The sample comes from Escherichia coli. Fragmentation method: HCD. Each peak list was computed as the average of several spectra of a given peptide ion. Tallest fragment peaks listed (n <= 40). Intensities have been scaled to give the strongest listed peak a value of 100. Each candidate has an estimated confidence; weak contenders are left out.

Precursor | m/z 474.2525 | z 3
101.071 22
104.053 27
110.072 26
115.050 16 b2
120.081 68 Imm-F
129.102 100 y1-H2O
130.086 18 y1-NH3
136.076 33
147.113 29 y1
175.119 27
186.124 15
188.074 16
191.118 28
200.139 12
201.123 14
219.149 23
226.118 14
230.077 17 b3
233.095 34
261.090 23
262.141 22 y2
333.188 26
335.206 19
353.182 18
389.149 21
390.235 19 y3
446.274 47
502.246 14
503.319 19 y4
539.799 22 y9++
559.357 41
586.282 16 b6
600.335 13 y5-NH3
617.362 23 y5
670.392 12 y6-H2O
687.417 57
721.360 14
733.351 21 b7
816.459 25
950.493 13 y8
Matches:
1) GGDIKDFANLKDK | 99%
Mods: none | Bonds covered: 11 of 12 | Protein: Glutamate/aspartate import solute-binding protein (gltI, P37902) | Position in protein: 142-154 | Protein's organism: Escherichia coli | Stretches of unproven order: none